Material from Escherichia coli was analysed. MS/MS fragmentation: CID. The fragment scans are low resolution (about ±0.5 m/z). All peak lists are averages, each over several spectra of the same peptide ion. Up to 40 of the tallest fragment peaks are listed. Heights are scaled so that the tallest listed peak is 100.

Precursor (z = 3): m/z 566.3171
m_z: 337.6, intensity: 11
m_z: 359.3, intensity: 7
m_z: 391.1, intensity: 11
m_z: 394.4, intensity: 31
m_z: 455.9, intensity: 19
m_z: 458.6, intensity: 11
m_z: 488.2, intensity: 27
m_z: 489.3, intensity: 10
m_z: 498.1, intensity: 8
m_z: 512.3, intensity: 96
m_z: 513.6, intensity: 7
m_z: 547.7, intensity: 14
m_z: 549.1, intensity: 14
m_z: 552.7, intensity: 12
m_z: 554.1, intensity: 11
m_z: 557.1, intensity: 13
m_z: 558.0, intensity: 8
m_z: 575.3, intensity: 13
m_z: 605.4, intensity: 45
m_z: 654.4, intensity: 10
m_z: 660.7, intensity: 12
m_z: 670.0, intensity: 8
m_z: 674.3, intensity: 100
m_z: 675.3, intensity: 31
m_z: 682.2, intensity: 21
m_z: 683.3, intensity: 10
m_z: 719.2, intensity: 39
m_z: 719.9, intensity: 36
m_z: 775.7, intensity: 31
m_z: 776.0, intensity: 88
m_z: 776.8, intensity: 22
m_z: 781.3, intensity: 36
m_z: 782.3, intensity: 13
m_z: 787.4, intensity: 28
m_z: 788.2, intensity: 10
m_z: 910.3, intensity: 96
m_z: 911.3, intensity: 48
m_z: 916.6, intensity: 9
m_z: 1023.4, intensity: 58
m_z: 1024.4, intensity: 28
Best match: Q(-17.03)IEKEAVEIVSEVLK [very strong]
Mods: cyclisation to pyroglutamate on Q1; Formula: C76H129N17O26; Backbone bonds with an ion: 9 of 14; Organism: Escherichia coli
Peak labels:
m_z: 337.6, intensity: 11, annotation: y(6)^2+
m_z: 359.3, intensity: 7, annotation: y(3)
m_z: 391.1, intensity: 11, annotation: b(7)^2+
m_z: 394.4, intensity: 31, annotation: y(7)^2+
m_z: 455.9, intensity: 19, annotation: b(8)^2+
m_z: 458.6, intensity: 11, annotation: y(8)^2+
m_z: 488.2, intensity: 27, annotation: y(4)
m_z: 489.3, intensity: 10, annotation: y(4) 13C
m_z: 498.1, intensity: 8, annotation: ?
m_z: 512.3, intensity: 96, annotation: b(9)^2+
m_z: 513.6, intensity: 7, annotation: ?
m_z: 547.7, intensity: 14, annotation: ?
m_z: 549.1, intensity: 14, annotation: ?
m_z: 552.7, intensity: 12, annotation: b(10)-H2O^2+
m_z: 554.1, intensity: 11, annotation: ?
m_z: 557.1, intensity: 13, annotation: ?
m_z: 558.0, intensity: 8, annotation: ?
m_z: 575.3, intensity: 13, annotation: y(5)
m_z: 605.4, intensity: 45, annotation: b(11)^2+
m_z: 654.4, intensity: 10, annotation: ?
m_z: 660.7, intensity: 12, annotation: b(12)-H2O^2+
m_z: 670.0, intensity: 8, annotation: b(12)^2+
m_z: 674.3, intensity: 100, annotation: y(6)
m_z: 675.3, intensity: 31, annotation: y(6) 13C
m_z: 682.2, intensity: 21, annotation: b(6)
m_z: 683.3, intensity: 10, annotation: b(6) 13C
m_z: 719.2, intensity: 39, annotation: b(13)^2+
m_z: 719.9, intensity: 36, annotation: ?
m_z: 775.7, intensity: 31, annotation: ?
m_z: 776.0, intensity: 88, annotation: b(14)^2+
m_z: 776.8, intensity: 22, annotation: ?
m_z: 781.3, intensity: 36, annotation: b(7)
m_z: 782.3, intensity: 13, annotation: b(7) 13C
m_z: 787.4, intensity: 28, annotation: y(7)
m_z: 788.2, intensity: 10, annotation: ?
m_z: 910.3, intensity: 96, annotation: b(8)
m_z: 911.3, intensity: 48, annotation: b(8) 13C
m_z: 916.6, intensity: 9, annotation: ?
m_z: 1023.4, intensity: 58, annotation: b(9)
m_z: 1024.4, intensity: 28, annotation: b(9) 13C